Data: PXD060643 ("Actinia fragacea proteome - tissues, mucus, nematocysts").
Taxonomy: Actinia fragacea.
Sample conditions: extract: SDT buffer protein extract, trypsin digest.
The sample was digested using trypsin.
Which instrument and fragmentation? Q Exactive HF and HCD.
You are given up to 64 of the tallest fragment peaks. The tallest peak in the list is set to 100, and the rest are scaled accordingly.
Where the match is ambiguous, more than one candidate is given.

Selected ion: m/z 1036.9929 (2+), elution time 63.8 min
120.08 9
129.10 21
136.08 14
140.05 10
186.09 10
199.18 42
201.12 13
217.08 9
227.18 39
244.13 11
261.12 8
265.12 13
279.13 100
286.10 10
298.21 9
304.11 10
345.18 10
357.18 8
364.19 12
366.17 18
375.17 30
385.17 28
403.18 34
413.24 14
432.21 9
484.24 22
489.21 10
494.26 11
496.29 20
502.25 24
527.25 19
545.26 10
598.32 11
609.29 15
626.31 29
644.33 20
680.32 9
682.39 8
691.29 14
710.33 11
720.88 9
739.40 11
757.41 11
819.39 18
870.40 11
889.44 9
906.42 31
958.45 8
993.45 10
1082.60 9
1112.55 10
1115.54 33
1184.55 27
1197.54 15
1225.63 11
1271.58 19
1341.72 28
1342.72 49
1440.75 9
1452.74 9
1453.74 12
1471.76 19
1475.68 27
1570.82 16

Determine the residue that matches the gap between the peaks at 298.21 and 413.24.
It works out to 115.03, which fits aspartate (D) (residue mass 115.03).

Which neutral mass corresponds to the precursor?
M = (m/z − 1.00728) × 2 = 2071.971 Da.

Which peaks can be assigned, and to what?
ion	m/z
y2	279.13
y3	366.17
y4	494.26
y5	609.29
y6	710.33
y8	958.45
y10	1184.55
y11	1271.58
y13	1475.68
b2	227.18
b3	298.21
b4	413.24
b6	598.32
b9	889.44
b11	1115.54
y2-H2O	261.12
a2	199.18
int TDK	345.18
int LADG	357.18
int TDKS	432.21
int PETFTD	691.29
Imm-F	120.08
Imm-Y	136.08

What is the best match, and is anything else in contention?
LLADGQGFSPETFTDKSPY - very high

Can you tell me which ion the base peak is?
What appears at m/z 279.13 is y2, namely the last 2 residues (PY), charge 1+.

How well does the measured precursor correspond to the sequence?
The calculated m/z comes out at 1036.9942, for an error of -1.3 ppm.

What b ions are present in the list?
b2, b3, b4, b6, b9 and b11.